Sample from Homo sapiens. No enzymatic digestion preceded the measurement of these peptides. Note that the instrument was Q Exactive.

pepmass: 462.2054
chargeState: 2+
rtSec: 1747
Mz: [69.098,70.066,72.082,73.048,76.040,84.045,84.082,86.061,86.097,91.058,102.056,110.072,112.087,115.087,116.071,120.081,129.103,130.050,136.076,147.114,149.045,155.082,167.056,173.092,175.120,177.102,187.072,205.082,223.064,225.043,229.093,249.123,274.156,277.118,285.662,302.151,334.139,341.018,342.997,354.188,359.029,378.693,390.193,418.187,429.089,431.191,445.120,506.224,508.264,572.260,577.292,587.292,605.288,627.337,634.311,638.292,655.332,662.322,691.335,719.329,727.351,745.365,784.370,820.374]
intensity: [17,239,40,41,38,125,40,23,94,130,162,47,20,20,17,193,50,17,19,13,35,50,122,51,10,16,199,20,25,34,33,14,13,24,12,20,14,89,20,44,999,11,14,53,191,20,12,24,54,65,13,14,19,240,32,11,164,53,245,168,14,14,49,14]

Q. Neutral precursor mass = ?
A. M = (m/z − 1.00728) × 2 = 922.396 Da.

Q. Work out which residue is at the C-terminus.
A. G = glycine.

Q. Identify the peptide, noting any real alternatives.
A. GGM(+15.99)RPGFEG (confidence 99%)

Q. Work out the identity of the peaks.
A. 70.07 (immonium P); 76.04 (y1); 84.05 (immonium E-H2O); 102.06 (immonium E); 112.09 (immonium R-NH3); 120.08 (immonium F); 187.07 (y2-H2O); 205.08 (y2); 302.15 (int. PGF); 334.14 (y3-H2O); 354.19 (b4-CH4SO); 390.19 (a4); 418.19 (b4); 431.19 (int. PGFE); 506.22 (y5); 508.26 (b6-CH4SO); 572.26 (b6); 655.33 (b7-CH4SO); 662.32 (y6); 691.34 (a7); 719.33 (b7); 745.37 (y7-CH4SO); 784.37 (b8-CH4SO)

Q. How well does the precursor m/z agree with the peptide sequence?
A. m/z calculated: 462.2056. Resulting error: -0.5 ppm.

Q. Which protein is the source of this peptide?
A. Ameloblastin (AMBN, Q9NP70), residues 283 to 291.